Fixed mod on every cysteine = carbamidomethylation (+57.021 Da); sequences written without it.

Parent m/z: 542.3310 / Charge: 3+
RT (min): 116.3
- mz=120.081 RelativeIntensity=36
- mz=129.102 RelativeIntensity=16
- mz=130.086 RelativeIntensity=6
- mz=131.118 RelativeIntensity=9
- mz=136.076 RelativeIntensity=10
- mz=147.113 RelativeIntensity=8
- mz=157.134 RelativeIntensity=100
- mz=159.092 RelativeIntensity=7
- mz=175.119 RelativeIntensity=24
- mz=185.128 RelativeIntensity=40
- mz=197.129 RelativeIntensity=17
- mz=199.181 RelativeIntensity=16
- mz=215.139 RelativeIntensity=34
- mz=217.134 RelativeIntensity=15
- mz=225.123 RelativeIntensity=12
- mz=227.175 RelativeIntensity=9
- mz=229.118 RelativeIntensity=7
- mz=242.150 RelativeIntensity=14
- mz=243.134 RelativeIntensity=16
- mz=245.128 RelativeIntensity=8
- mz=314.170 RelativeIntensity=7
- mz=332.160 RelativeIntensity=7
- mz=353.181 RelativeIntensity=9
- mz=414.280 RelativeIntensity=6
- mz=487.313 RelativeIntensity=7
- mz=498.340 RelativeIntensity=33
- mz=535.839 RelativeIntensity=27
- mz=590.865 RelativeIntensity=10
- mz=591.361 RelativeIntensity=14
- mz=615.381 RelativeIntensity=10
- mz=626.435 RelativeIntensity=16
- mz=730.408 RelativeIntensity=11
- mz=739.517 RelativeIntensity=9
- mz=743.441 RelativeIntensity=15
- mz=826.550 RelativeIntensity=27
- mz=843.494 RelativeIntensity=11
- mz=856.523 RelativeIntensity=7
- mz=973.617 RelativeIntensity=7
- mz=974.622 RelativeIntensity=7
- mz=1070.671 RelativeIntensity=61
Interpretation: ALELQPFSLKPLLR, probability 99%
Modifications: none
Monoisotopic mass: 1623.9712 Da
Precursor error: -0.0 ppm
Matched intensity: 79%
Bonds covered: 9 of 13
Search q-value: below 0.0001
Protein match: Sperm associated antigen 1 (SPAG1, A0A8C4E4I3)
Residues: 550-563
Neutral mass: 1623.971 Da
Order not shown by the fragments: A1-L2, L4-Q5, P11-L13
Ions assigned:
| m/z | ion |
|---|---|
| 157.134 | a2 |
| 1070.671 | y9 |
| 185.128 | b2 |
| 120.081 | immonium F |
| 215.139 | int. LE-CO |
| 498.340 | y4 |
| 535.839 | y9²⁺ |
| 826.550 | y7 |
| 175.119 | y1 |
| 199.181 | int. LL-CO |
| 243.134 | int. LE |
| 626.435 | y5 |
| 217.134 | int. PF-CO |
| 591.361 | y10-NH3²⁺ |
| 242.150 | int. LQ |
| 225.123 | int. LE-H2O |
| 590.865 | y10-H2O²⁺ |
| 227.175 | int. LL |
| 739.517 | y6 |
| 245.128 | int. PF |
| 487.313 | y8²⁺ |
| 332.160 | int. PFS |
| 974.622 | y8+i |
| 973.617 | y8 |
| 314.170 | b3 |

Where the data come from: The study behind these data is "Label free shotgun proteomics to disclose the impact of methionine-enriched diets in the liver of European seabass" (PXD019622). The sample under study is from Dicentrarchus labrax. Sample details: material: liver; time: 85 days of feeding. Peptides were generated by digestion with trypsin. Which instrument? Q Exactive.